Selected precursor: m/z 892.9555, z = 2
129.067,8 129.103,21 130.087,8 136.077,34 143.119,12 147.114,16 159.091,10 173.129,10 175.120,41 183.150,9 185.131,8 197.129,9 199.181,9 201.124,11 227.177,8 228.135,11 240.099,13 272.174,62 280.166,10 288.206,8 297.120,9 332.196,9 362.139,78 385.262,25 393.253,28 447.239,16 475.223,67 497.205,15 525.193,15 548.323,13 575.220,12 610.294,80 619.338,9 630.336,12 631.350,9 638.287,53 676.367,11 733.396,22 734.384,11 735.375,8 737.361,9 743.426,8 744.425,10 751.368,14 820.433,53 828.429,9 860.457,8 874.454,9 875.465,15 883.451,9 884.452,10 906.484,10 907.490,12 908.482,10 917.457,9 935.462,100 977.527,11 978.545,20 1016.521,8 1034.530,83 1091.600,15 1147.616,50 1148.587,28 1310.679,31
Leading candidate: LPC(triox)IYLVDSGGAYLPR (probable, 85%)
Mods: trioxidation on C3; Elemental formula: C80H125N19O25S; Monoisotopic mass: 1783.8815 Da; Precursor mass error: +8.4 ppm; Explained intensity: 62%; Bond coverage: 11 of 15; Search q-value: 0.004; Species: Homo sapiens; Observed mass: 1783.896 Da; Stretches of unproven order: L1-C3, G10-A12
Peaks accounted for:
129.067,8(internal GA) 129.103,21(unassigned) 130.087,8(unassigned) 136.077,34(Imm-Y) 143.119,12(unassigned) 147.114,16(unassigned) 159.091,10(unassigned) 173.129,10(unassigned) 175.120,41(y1) 183.150,9(a2) 185.131,8(unassigned) 197.129,9(unassigned) 199.181,9(unassigned) 201.124,11(unassigned) 227.177,8(unassigned) 228.135,11(unassigned) 240.099,13(unassigned) 272.174,62(y2) 280.166,10(unassigned) 288.206,8(unassigned) 297.120,9(unassigned) 332.196,9(unassigned) 362.139,78(b3) 385.262,25(y3) 393.253,28(unassigned) 447.239,16(unassigned) 475.223,67(b4) 497.205,15(unassigned) 525.193,15(unassigned) 548.323,13(y4) 575.220,12(unassigned) 610.294,80(a5) 619.338,9(unassigned) 630.336,12(unassigned) 631.350,9(unassigned) 638.287,53(b5) 676.367,11(unassigned) 733.396,22(y7) 734.384,11(unassigned) 735.375,8(unassigned) 737.361,9(internal PC(triox)IYLV) 743.426,8(unassigned) 744.425,10(unassigned) 751.368,14(b6) 820.433,53(y8) 828.429,9(unassigned) 860.457,8(unassigned) 874.454,9(unassigned) 875.465,15(unassigned) 883.451,9(unassigned) 884.452,10(unassigned) 906.484,10(unassigned) 907.490,12(unassigned) 908.482,10(unassigned) 917.457,9(y9-H2O) 935.462,100(y9) 977.527,11(unassigned) 978.545,20(unassigned) 1016.521,8(y10-H2O) 1034.530,83(y10) 1091.600,15(unassigned) 1147.616,50(y11) 1148.587,28(unassigned) 1310.679,31(y12)

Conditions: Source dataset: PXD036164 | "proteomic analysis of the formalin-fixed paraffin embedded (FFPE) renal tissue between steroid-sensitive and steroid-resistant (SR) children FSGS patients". Biological source: Homo sapiens. FFPE sections deparaffinized (xylene, ethanol series), lysed/reduced/alkylated at 99°C, trypsin digested, C18 desalted; EASY-nLC 1200 C18 75 min gradient on Q Exactive HF-X, DDA, HCD. Proteolysis: trypsin. Fragmentation method: HCD.